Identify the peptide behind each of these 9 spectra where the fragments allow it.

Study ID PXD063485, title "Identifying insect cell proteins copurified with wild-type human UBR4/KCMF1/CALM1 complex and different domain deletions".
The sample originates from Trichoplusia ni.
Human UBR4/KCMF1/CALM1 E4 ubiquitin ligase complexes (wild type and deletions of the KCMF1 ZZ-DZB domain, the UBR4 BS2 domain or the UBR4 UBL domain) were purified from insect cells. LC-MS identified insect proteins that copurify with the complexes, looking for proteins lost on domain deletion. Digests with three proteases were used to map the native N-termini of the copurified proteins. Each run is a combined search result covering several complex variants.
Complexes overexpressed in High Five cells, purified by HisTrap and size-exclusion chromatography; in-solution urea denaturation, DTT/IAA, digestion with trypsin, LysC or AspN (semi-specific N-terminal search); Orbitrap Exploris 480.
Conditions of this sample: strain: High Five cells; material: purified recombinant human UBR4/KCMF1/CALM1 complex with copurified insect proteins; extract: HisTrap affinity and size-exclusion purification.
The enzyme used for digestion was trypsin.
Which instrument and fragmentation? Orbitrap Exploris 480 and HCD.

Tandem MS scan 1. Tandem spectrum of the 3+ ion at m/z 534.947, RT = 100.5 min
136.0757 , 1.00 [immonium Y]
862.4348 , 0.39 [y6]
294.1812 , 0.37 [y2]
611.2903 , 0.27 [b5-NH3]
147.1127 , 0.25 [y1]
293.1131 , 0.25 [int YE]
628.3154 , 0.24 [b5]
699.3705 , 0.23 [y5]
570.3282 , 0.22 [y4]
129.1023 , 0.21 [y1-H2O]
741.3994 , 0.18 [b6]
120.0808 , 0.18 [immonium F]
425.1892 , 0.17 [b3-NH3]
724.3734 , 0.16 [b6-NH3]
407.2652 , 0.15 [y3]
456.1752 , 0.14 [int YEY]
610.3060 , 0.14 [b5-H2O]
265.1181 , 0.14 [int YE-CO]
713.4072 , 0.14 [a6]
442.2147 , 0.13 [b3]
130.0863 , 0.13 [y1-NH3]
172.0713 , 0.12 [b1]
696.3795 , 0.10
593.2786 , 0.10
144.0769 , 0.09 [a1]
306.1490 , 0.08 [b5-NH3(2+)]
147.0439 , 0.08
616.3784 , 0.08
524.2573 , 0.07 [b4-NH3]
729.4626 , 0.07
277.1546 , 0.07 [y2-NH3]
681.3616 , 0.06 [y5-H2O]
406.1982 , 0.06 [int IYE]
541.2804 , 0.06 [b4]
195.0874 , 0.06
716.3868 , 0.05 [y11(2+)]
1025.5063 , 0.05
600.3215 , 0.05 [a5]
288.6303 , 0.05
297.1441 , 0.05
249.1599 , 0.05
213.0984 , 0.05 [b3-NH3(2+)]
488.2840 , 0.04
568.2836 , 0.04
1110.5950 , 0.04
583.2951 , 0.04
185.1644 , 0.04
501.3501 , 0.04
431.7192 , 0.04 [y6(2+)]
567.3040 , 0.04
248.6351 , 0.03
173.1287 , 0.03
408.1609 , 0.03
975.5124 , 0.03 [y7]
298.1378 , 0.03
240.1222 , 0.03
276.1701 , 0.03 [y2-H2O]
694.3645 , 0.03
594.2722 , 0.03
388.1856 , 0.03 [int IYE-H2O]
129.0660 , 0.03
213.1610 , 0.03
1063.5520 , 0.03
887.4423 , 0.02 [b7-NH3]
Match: (carb)-QNRVSIYEYLFK
Estimated probability: 0.80

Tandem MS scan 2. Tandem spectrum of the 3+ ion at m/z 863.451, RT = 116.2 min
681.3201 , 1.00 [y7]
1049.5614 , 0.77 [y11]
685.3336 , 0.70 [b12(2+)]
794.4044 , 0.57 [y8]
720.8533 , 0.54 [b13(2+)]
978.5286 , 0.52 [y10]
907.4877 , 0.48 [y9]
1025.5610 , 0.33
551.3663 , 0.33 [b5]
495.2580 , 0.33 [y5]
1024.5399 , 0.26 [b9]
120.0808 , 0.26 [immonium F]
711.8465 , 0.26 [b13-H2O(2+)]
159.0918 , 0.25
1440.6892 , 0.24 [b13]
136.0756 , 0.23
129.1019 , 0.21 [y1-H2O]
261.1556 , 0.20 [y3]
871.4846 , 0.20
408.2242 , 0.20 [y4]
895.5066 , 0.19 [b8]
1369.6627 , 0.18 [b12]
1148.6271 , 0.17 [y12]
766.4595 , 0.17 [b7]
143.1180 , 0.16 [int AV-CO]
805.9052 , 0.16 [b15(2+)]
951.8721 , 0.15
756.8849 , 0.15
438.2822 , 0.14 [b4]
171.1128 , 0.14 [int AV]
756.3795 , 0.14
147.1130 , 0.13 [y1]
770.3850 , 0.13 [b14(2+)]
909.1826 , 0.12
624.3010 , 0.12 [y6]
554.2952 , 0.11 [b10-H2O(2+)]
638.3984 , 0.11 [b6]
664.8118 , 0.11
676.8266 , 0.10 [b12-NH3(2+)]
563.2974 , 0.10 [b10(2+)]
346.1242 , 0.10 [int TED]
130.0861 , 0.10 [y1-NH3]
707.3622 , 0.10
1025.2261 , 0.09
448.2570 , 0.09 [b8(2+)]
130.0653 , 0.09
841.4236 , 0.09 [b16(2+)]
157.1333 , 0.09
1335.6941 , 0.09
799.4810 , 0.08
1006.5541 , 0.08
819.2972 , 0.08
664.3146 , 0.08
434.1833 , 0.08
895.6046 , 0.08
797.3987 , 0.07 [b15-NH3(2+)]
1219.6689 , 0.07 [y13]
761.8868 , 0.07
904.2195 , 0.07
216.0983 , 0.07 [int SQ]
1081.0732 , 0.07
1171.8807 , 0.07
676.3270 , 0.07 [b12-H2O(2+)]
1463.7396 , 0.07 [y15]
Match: PRAIISQEETEDAVAALLGESFGGK
Estimated probability: 0.90
Modified residues: none | Backbone bonds with an ion: 19 of 24 | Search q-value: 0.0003

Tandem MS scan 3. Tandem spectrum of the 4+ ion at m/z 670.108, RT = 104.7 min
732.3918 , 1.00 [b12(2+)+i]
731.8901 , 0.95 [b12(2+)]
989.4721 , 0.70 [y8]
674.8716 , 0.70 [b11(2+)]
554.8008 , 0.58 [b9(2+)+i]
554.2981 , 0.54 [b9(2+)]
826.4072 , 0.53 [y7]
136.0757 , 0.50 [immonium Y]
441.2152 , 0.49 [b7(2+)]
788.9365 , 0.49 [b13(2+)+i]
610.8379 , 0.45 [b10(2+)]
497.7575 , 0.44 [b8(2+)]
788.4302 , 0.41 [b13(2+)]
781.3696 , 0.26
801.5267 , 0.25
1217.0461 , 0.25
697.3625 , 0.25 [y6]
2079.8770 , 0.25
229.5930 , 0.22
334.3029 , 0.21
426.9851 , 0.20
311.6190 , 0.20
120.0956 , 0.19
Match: (cam)-QRVDSTHLLLQNLLYEADHLNK
Estimated probability: 0.20
Also possible: QRVDSTH(cam)LLLQNLLYEADHLNK (confidence 0.15)
Too few site-determining ions to place the modification firmly.

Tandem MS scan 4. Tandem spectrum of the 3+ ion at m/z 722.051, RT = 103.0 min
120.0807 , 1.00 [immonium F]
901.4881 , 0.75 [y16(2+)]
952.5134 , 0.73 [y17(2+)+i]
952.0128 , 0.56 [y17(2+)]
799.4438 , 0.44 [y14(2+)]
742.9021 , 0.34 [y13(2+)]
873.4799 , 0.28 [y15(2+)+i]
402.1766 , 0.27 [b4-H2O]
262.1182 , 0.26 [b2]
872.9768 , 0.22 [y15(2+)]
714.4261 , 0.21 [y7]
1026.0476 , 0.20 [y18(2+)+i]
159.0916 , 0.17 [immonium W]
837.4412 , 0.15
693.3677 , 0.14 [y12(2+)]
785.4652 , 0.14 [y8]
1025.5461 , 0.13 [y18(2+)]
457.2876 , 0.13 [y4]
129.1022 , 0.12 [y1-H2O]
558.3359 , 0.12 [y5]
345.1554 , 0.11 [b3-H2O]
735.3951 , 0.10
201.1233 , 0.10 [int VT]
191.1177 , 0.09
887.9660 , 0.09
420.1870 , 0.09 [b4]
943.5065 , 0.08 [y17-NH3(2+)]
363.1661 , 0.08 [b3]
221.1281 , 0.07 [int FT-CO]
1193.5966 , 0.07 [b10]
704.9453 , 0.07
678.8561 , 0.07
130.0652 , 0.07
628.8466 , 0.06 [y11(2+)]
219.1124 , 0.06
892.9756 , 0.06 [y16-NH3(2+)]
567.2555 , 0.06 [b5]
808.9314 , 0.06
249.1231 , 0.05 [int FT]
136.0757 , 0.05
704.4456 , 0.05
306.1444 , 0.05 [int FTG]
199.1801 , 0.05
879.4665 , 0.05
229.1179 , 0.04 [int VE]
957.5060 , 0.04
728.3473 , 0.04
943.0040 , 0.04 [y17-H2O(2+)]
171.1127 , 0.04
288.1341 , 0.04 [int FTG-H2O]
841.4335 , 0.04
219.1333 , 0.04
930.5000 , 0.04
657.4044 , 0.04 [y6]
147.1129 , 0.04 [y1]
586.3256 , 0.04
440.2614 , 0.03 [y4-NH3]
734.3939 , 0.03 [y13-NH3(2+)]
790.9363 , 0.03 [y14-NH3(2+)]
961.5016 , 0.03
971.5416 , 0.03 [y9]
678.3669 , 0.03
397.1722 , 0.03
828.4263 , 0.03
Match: (carb)-AFTGFIVEREWAGVTPGRK
Estimated probability: 0.85
Modified residues: carbamylation on the N-terminus | Backbone bonds with an ion: 15 of 18 | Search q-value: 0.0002

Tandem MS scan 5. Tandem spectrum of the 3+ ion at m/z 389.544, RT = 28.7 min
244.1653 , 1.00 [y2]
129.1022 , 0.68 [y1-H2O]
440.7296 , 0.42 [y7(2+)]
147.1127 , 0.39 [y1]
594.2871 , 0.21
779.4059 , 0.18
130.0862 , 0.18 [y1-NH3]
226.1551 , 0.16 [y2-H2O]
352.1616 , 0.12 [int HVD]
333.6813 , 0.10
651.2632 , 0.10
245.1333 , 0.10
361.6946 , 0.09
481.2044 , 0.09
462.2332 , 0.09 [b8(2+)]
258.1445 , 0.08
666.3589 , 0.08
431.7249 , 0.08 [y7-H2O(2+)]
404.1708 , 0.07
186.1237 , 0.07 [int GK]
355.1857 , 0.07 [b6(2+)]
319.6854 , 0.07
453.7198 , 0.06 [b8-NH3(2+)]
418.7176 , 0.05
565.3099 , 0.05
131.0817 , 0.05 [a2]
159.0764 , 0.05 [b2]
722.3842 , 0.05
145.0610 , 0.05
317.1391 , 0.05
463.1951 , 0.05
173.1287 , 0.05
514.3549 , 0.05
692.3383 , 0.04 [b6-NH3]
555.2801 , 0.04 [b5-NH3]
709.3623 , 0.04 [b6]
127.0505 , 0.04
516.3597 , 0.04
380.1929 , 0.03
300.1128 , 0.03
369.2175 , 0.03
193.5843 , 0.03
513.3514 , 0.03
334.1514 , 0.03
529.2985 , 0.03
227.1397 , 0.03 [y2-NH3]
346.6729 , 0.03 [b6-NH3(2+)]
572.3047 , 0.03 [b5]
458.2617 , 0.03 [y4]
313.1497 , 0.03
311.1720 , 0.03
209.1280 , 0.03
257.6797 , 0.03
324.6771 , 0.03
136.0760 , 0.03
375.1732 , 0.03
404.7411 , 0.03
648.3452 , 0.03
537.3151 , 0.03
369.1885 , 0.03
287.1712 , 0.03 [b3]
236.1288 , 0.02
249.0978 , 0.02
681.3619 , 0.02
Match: TGKID(cam)HVDPK
Estimated probability: 0.30
Also possible: TGKIDH(cam)VDPK (confidence 0.20); (cam)-TGKIDHVDPK (confidence 0.10)
Too few site-determining ions to place the modification firmly.

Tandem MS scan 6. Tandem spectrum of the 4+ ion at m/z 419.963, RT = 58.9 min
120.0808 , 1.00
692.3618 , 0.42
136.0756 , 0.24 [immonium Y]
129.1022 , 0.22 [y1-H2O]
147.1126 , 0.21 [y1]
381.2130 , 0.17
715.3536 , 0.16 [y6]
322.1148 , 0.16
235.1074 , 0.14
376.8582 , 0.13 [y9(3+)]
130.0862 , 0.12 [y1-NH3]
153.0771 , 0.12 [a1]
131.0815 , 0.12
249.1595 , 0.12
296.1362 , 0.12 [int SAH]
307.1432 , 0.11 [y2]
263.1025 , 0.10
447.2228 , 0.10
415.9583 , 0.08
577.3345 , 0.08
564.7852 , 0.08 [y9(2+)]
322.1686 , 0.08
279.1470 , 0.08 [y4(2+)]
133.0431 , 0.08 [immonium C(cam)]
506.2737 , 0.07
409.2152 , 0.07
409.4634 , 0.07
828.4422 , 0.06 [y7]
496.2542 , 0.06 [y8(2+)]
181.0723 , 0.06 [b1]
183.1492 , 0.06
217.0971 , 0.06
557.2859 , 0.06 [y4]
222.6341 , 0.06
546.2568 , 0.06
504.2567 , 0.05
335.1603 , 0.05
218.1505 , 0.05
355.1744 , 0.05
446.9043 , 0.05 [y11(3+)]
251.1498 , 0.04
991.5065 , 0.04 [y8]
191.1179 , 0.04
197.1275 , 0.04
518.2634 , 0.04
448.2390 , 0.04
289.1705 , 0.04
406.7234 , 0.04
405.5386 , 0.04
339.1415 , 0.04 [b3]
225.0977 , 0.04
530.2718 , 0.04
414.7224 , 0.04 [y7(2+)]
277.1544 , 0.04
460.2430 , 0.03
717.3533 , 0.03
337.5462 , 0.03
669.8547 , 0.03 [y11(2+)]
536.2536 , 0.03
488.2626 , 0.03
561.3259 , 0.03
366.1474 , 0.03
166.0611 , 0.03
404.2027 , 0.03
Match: (carb)-HSAPIHYISAHLC(cam)K
Estimated probability: 0.85
Modified residues: carbamylation on the N-terminus and carbamidomethylation on C13 | Backbone bonds with an ion: 9 of 13 | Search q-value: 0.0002

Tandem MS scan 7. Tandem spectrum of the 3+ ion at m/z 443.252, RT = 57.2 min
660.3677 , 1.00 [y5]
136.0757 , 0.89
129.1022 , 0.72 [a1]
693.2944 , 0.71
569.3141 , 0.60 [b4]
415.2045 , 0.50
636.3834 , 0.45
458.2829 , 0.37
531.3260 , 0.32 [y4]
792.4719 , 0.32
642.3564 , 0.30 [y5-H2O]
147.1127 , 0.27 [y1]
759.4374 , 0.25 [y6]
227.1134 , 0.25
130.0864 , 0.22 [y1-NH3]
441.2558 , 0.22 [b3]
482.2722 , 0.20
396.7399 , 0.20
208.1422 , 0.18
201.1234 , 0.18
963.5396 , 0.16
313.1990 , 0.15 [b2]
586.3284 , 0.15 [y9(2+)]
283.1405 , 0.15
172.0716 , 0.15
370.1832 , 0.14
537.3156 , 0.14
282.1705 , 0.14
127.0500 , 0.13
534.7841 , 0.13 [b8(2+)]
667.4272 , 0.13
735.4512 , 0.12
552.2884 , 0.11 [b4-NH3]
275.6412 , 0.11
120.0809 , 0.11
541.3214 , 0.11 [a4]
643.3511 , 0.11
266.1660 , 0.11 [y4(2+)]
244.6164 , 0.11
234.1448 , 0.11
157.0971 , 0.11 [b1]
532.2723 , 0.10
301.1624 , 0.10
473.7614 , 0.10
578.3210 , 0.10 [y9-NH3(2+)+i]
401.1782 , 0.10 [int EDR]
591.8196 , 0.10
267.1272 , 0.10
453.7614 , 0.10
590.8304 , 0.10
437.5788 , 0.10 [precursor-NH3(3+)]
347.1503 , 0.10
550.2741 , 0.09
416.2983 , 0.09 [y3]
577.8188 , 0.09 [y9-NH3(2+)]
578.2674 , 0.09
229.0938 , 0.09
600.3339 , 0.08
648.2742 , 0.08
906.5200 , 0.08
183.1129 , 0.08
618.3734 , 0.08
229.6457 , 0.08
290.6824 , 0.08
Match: (carb)-LRQQVEDRLK
Estimated probability: 0.90
Modified residues: carbamylation on the N-terminus | Backbone bonds with an ion: 9 of 9 | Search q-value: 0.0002

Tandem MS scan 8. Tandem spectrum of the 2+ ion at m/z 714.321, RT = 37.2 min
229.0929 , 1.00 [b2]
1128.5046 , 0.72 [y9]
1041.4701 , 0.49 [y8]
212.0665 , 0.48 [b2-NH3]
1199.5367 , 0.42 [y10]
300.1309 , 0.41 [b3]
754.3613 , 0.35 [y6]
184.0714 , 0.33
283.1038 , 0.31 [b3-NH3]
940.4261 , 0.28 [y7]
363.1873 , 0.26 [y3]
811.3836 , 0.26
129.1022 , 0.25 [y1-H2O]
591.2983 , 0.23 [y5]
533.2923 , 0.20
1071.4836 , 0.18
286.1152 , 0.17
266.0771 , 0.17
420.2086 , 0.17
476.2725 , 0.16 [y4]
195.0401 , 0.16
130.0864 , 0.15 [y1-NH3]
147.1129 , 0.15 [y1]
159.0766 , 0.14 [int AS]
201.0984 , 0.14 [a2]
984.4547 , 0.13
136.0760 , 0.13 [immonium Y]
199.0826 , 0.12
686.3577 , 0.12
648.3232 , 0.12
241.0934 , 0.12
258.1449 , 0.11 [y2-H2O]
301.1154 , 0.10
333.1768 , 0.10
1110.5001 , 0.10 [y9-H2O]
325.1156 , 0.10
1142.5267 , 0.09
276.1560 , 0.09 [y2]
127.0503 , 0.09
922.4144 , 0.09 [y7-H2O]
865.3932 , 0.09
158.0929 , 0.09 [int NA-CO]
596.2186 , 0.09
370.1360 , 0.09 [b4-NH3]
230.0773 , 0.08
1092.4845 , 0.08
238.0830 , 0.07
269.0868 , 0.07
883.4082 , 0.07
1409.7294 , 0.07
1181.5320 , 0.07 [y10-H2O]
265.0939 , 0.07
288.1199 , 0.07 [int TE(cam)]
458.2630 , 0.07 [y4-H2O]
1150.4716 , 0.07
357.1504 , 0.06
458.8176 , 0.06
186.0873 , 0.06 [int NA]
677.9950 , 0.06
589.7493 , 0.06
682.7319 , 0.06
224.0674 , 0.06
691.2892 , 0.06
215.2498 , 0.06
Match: NNASTE(cam)YDLSEK
Estimated probability: 0.60
Also possible: NNASTEYD(cam)LSEK (confidence 0.10)
Too few site-determining ions to place the modification firmly.

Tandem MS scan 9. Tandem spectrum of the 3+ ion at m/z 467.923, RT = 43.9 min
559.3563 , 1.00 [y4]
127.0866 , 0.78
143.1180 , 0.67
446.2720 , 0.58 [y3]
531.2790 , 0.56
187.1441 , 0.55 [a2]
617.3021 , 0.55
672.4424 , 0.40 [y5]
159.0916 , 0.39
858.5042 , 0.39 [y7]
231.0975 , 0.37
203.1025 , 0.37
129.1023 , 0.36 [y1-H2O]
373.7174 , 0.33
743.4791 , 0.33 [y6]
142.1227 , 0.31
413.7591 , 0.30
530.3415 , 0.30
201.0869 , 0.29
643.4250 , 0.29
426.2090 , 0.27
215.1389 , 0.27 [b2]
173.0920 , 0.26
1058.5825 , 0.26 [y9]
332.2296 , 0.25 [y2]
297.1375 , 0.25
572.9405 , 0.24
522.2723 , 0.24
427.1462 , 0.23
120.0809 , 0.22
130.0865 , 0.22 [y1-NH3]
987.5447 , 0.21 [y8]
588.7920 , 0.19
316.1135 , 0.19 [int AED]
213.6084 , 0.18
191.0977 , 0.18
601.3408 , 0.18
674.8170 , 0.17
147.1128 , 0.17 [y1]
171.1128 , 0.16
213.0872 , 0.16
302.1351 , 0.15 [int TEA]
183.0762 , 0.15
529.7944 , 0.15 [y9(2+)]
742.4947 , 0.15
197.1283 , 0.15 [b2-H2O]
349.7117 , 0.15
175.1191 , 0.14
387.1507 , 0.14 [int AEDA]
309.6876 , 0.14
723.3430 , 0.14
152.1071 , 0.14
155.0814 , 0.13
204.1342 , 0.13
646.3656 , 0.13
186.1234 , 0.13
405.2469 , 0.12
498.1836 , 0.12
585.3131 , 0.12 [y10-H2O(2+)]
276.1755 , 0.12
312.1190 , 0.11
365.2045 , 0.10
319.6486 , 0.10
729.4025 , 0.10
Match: LTEAEDAIINK(cam)K
Estimated probability: 0.75